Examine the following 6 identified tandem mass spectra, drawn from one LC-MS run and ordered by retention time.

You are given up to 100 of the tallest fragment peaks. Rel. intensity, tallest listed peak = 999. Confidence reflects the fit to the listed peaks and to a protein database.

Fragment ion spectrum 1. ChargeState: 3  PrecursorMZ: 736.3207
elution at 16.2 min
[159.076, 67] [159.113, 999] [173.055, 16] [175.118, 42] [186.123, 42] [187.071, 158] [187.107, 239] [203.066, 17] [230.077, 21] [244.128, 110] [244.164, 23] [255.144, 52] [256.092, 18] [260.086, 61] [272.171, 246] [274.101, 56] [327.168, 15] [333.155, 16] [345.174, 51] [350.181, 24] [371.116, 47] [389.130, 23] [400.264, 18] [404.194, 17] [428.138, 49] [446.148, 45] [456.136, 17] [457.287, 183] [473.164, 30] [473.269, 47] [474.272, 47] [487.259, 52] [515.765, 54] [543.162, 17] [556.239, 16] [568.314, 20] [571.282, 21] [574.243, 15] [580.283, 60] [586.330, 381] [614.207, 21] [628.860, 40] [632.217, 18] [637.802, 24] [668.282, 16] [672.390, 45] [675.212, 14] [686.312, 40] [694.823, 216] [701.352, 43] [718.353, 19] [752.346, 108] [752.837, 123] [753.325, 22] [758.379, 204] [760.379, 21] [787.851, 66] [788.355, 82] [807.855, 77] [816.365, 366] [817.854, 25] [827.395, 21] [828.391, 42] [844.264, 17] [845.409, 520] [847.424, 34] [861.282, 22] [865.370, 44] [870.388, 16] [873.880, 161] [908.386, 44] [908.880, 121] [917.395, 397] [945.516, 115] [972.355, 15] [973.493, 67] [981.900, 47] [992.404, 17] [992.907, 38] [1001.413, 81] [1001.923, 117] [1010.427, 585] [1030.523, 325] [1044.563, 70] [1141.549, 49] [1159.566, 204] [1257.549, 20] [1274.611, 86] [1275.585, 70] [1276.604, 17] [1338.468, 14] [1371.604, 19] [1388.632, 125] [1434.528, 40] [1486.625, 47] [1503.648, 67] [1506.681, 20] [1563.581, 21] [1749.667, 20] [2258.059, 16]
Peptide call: SVGESDGADNDEGKSGDEGKPR via the M+1 peak (prob. 0.99)
Monoisotopic mass: 2204.9418 Da | Matched intensity: 84% | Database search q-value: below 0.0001 | Taxon: Mytilus edulis
Matched peaks: 175.118 -> y1, 272.171 -> y2, 400.264 -> y3, 457.287 -> y4, 586.330 -> y5, 701.352 -> y6, 758.379 -> y7, 845.409 -> y8, 973.493 -> y9, 487.259 -> y9(2+), 1030.523 -> y10, 515.765 -> y10(2+), 1159.566 -> y11, 580.283 -> y11(2+), 1274.611 -> y12, 637.802 -> y12(2+), 1388.632 -> y13, 694.823 -> y13(2+), 1503.648 -> y14, 752.346 -> y14(2+), 787.851 -> y15(2+), 816.365 -> y16(2+), 873.880 -> y17(2+), 917.395 -> y18(2+), 981.900 -> y19(2+), 1010.427 -> y20(2+), 187.107 -> b2, 244.128 -> b3, 1749.667 -> b18, 255.144 -> y2-NH3, 568.314 -> y5-H2O, 827.395 -> y8-H2O, 828.391 -> y8-NH3, 1141.549 -> y11-H2O, 571.282 -> y11-H2O(2+), 1257.549 -> y12-NH3, 1371.604 -> y13-NH3, 686.312 -> y13-NH3(2+), 1486.625 -> y14-NH3, 807.855 -> y16-NH3(2+), 865.370 -> y17-NH3(2+), 908.386 -> y18-H2O(2+), 908.880 -> y18-NH3(2+), 1001.413 -> y20-H2O(2+), 1001.923 -> y20-NH3(2+), 159.113 -> a2, 159.076 -> int(GE-CO), 173.055 -> int(DG), 186.123 -> int(GK), 187.071 -> int(GE), 203.066 -> int(SD), 230.077 -> int(DN), 256.092 -> int(GES-H2O), 260.086 -> int(SDG), 274.101 -> int(GES), 389.130 -> int(GESD), 788.355 -> y15(2+) iso1

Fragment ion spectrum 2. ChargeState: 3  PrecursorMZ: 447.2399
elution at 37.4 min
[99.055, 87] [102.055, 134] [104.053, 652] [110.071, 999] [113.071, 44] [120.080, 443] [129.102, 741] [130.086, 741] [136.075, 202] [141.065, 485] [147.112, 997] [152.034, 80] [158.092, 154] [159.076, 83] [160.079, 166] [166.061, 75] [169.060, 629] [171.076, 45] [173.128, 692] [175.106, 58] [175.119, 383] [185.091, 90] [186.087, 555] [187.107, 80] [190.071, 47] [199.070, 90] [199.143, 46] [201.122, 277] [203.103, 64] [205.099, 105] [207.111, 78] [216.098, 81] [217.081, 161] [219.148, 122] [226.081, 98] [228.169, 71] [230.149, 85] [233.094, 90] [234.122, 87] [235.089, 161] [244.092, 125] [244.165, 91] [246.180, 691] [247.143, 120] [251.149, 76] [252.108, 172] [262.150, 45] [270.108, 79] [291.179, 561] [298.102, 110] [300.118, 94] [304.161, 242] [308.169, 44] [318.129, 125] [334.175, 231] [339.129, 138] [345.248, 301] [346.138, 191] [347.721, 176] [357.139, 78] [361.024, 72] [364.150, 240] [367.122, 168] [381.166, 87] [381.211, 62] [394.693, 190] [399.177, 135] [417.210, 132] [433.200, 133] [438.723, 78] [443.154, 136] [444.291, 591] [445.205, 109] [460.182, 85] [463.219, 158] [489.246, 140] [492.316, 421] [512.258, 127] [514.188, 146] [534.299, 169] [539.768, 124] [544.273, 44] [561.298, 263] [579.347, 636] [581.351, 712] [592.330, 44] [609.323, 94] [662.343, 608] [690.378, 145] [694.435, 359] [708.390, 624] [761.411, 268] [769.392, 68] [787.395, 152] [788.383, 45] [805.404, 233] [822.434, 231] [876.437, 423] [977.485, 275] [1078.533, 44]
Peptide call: HNFIPHSLSSAK via the M+2 peak (prob. 0.85)
Monoisotopic mass: 1336.6888 Da | Matched intensity: 22% | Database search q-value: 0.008 | Taxon: Mytilus edulis
Matched peaks: 147.112 -> y1, 592.330 -> y6, 252.108 -> b2, 399.177 -> b3, 512.258 -> b4, 417.210 -> b7(2+), 129.102 -> y1-H2O, 130.086 -> y1-NH3, 201.122 -> y2-NH3, 381.166 -> b3-H2O, 110.071 -> immonium H, 120.080 -> immonium F

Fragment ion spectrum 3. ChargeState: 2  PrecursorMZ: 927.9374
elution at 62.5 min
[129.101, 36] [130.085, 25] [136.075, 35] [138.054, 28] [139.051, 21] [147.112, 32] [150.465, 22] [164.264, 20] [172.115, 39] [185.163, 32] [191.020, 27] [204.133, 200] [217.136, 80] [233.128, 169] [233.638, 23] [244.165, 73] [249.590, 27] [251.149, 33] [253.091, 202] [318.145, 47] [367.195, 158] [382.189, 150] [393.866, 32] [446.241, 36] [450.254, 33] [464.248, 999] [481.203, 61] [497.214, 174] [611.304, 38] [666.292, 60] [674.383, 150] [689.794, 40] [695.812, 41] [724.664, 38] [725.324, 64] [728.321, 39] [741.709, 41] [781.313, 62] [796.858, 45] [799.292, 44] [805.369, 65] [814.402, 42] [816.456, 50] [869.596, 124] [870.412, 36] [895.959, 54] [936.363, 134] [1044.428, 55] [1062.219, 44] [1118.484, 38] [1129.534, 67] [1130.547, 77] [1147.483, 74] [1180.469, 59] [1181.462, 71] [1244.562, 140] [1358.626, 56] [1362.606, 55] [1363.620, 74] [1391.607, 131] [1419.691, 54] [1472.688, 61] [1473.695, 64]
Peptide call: MIHDLDGTC(+57.02)HPIPYGK via the M+1 peak (prob. 0.99)
Monoisotopic mass: 1852.8600 Da | Matched intensity: 57% | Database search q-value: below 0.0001 | Taxon: Mytilus edulis
Matched peaks: 147.112 -> y1, 204.133 -> y2, 367.195 -> y3, 464.248 -> y4, 674.383 -> y6, 1129.534 -> y10, 1244.562 -> y11, 805.369 -> y14(2+), 382.189 -> b3, 497.214 -> b4, 725.324 -> b6, 695.812 -> b12(2+), 129.101 -> y1-H2O, 130.085 -> y1-NH3, 728.321 -> y13-NH3(2+), 796.858 -> y14-NH3(2+), 217.136 -> a2, 251.149 -> int(IH), 253.091 -> int(HD), 318.145 -> int(PYG), 481.203 -> int(HDLD), 136.075 -> immonium Y, 1130.547 -> y10 iso1

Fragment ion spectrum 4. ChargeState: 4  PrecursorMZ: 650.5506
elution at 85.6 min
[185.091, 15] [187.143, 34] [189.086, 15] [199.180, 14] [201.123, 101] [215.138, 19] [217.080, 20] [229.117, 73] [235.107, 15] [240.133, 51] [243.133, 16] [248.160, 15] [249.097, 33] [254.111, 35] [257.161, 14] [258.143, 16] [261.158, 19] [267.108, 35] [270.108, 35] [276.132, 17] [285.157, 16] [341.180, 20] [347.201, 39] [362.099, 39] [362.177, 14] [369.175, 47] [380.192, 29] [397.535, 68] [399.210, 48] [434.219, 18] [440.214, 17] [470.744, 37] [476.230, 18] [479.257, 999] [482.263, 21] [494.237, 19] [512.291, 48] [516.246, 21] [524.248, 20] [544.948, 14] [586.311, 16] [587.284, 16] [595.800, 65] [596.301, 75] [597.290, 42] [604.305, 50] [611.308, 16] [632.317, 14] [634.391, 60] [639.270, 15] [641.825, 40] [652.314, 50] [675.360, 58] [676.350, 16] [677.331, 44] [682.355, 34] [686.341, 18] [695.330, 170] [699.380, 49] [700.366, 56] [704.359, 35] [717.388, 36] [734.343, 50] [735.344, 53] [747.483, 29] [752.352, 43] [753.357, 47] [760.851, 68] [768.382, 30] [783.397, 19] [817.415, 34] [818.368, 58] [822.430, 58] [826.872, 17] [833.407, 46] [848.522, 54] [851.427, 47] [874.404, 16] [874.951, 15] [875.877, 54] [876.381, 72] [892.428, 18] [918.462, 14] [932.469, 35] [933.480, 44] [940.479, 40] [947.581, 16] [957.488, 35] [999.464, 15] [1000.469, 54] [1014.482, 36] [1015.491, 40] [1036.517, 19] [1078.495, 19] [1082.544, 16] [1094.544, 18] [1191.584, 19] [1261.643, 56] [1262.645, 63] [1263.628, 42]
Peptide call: QKEIFAMDDMSETDPREVEATR via the M+1 peak (prob. 0.90)
Monoisotopic mass: 2597.1738 Da | Matched intensity: 50% | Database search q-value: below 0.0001 | Taxon: Mytilus edulis
Matched peaks: 347.201 -> y3, 704.359 -> y6, 479.257 -> y8(2+), 695.330 -> y12(2+), 760.851 -> y13(2+), 818.368 -> y14(2+), 875.877 -> y15(2+), 257.161 -> b2, 717.388 -> b6, 1078.495 -> b9, 686.341 -> y6-H2O, 940.479 -> y8-NH3, 470.744 -> y8-NH3(2+), 752.352 -> y13-NH3(2+), 240.133 -> b2-NH3, 369.175 -> b3-NH3, 185.091 -> b3-NH3(2+), 482.263 -> b4-NH3, 699.380 -> b6-H2O, 700.366 -> b6-NH3, 189.086 -> int(SE-CO), 201.123 -> int(EV-CO), 215.138 -> int(EI-CO), 217.080 -> int(SE), 229.117 -> int(EV), 243.133 -> int(EI), 258.143 -> int(KE), 261.158 -> int(IF), 362.099 -> int(MDD), 611.308 -> int(PREVE), 876.381 -> y15(2+) iso1

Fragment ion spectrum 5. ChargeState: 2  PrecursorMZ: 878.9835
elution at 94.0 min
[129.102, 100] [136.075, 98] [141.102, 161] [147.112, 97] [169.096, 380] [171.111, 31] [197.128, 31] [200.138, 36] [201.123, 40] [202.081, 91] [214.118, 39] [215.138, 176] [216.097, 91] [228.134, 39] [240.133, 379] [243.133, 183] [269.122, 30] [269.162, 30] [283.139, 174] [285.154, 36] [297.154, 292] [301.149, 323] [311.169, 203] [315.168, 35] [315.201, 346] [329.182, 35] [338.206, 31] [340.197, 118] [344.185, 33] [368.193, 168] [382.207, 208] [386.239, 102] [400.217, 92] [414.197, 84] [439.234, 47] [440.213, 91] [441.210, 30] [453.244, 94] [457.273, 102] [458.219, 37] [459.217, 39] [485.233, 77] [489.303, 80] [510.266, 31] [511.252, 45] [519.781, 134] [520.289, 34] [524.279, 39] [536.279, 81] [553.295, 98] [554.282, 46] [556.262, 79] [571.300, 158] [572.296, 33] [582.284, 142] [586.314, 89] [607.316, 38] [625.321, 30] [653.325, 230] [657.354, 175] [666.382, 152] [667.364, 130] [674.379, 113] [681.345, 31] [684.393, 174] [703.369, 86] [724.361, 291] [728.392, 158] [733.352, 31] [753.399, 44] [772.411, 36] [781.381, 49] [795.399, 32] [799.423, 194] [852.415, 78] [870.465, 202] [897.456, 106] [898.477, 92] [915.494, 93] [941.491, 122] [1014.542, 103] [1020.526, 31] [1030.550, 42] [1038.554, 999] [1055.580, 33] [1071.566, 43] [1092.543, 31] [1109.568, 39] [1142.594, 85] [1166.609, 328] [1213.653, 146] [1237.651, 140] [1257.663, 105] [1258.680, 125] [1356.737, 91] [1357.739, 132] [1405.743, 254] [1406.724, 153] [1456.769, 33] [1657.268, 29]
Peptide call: NSVVVNLDQIGQTQLK via the M+1 peak (prob. 0.90)
Monoisotopic mass: 1754.9527 Da | Matched intensity: 16% | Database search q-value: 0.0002
Matched peaks: 147.112 -> y1, 489.303 -> y4, 674.379 -> y6, 1030.550 -> y9, 1257.663 -> y11, 1356.737 -> y12, 202.081 -> b2, 301.149 -> b3, 400.217 -> b4, 129.102 -> y1-H2O, 657.354 -> y6-NH3, 283.139 -> b3-H2O, 382.207 -> b4-H2O, 1357.739 -> y12 iso1

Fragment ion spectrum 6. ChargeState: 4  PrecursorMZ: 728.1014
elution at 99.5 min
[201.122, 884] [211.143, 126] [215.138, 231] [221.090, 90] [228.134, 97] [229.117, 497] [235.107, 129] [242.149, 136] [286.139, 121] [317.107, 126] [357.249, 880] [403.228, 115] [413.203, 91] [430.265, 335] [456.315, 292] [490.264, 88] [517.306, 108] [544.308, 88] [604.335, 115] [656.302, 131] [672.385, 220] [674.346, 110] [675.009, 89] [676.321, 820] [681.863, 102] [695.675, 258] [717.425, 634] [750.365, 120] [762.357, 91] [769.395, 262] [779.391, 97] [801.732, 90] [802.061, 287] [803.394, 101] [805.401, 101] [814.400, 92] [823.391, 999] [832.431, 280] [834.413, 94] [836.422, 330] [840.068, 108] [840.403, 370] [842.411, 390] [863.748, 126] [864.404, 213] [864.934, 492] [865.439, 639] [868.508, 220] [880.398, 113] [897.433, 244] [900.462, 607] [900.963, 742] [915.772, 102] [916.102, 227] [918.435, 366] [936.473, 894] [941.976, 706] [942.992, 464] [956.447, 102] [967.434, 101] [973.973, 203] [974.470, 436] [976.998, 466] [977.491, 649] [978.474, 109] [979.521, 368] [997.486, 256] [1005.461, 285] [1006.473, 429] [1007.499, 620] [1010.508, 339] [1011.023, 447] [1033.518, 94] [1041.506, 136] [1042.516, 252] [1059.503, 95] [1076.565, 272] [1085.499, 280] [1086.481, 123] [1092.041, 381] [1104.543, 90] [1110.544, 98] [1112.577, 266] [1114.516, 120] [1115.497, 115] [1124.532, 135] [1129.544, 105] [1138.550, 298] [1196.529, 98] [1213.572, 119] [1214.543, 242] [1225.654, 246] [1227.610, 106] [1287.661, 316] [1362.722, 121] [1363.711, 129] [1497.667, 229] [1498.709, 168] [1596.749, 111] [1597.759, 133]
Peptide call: VGYADGVYHM(+15.99)AGPMRPNPFDISSAALR via the M+1 peak (prob. 0.98)
Monoisotopic mass: 2907.3796 Da | Matched intensity: 30% | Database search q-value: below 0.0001 | Taxon: Mytilus edulis
Matched peaks: 517.306 -> y5, 604.335 -> y6, 717.425 -> y7, 979.521 -> y9, 490.264 -> y9(2+), 1076.565 -> y10, 1287.661 -> y12, 836.422 -> y15(2+), 864.934 -> y16(2+), 900.462 -> y17(2+), 973.973 -> y18(2+), 1042.516 -> y19(2+), 801.732 -> y22(3+), 840.068 -> y23(3+), 863.748 -> y24(3+), 1196.529 -> b22(2+), 779.391 -> y14-NH3(2+), 941.976 -> y18-CH4SO(2+), 1010.508 -> y19-CH4SO(2+), 1033.518 -> y19-H2O(2+), 956.447 -> b18-H2O(2+), 802.061 -> y22(3+) iso1, 840.403 -> y23(3+) iso1, 865.439 -> y16(2+) iso1, 900.963 -> y17(2+) iso1, 974.470 -> y18(2+) iso1

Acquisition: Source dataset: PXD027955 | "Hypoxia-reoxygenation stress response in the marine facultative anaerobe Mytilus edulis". Organism of origin: Mytilus edulis. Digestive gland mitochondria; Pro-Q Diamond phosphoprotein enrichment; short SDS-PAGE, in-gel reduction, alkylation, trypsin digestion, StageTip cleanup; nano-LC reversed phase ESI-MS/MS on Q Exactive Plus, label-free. Sample details: material: digestive gland mitochondria; extract: phosphoprotein enrichment; treatment: hypoxia-reoxygenation (10 min anoxia, 15 min reoxygenation). Digestion of the proteins employed trypsin.